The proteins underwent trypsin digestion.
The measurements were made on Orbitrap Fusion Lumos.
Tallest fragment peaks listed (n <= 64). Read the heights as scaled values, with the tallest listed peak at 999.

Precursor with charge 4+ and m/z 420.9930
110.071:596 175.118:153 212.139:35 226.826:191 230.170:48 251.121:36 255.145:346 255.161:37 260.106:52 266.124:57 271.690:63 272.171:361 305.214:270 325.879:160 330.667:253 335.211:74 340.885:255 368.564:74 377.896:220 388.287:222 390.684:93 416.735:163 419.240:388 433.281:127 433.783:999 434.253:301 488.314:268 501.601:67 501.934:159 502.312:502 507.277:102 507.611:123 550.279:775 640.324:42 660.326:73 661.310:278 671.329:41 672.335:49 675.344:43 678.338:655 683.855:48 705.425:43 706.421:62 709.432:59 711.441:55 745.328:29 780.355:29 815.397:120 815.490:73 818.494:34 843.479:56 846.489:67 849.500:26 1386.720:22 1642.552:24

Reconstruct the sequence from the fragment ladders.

From precursor m/z 420.9930 and charge 4+, the neutral mass comes to 1679.943 Da.

y series, C-terminal residue first, counted from water plus a proton (19.018):
y1 175.118: +156.100 = R
y2 272.171: +97.053 = P
y3 419.240: +147.069 = F
y4 550.279: +131.039 = M
y5 678.338: +128.059 = Q
y6 815.397: +137.059 = H
Intact peptide (MH+) less the final y ion: 865.55 = a gap, perhaps E + K(+304.21), after taking off the terminal +304.21

These singly charged ions give only part of the sequence: <865.55>HQMFPR.

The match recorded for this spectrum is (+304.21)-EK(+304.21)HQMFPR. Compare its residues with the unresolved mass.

(+304.21)-EK(+304.21) weighs 865.552, for the gap of 865.55.
Peptide mass: 1679.943 Da (calculated).

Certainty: very high
Labelled peaks:
110.071  imm. H
175.118  y1
255.145  y2-NH3
260.106  internal QM
266.124  internal HQ
272.171  y2
305.214  cleaved tag
335.211  b3^3+
377.896  b4^3+
416.735  precursor-NH3^4+
419.240  y3
433.783  b2^2+
434.253  b1
502.312  b3^2+
550.279  y4
661.310  y5-NH3
678.338  y5
815.397  y6